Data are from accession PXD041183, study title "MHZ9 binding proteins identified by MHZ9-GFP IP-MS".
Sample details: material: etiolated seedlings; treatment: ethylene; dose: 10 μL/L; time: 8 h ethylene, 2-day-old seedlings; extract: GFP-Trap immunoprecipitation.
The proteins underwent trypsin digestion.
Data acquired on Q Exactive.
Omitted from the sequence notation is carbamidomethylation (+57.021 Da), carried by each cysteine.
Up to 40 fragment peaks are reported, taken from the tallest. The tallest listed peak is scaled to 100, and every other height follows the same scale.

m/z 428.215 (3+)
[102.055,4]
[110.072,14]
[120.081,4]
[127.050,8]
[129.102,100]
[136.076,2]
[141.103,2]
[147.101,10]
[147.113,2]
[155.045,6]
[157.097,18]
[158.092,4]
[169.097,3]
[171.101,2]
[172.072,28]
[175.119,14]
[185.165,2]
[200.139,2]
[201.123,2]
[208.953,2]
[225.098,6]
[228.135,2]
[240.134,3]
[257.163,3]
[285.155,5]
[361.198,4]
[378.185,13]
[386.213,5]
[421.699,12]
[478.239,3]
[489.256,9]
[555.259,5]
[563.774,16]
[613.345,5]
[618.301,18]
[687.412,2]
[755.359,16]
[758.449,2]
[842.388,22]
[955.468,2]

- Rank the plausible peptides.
  1) GVGNLSHEQWR (prob. 99%)

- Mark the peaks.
  175.119: y1+
361.198: y2+
489.256: y3+
618.301: y4+
755.359: y5+
378.185: y5++
842.388: y6+
421.699: y6++
955.468: y7+
478.239: y7++
563.774: y9++
157.097: b2+
158.092: y1-NH3+
555.259: y9-NH3++
129.102: a2+
172.072: internal GN
200.139: internal NL-CO
201.123: internal LS
225.098: internal SH
228.135: internal NL
285.155: internal GNL
102.055: immonium E
110.072: immonium H

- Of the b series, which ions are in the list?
  b2.

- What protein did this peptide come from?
  DNA damage-binding protein 1 (DBB1, Q6L4S0), residues 1024 to 1034 (other genes whose proteins hold it: 1).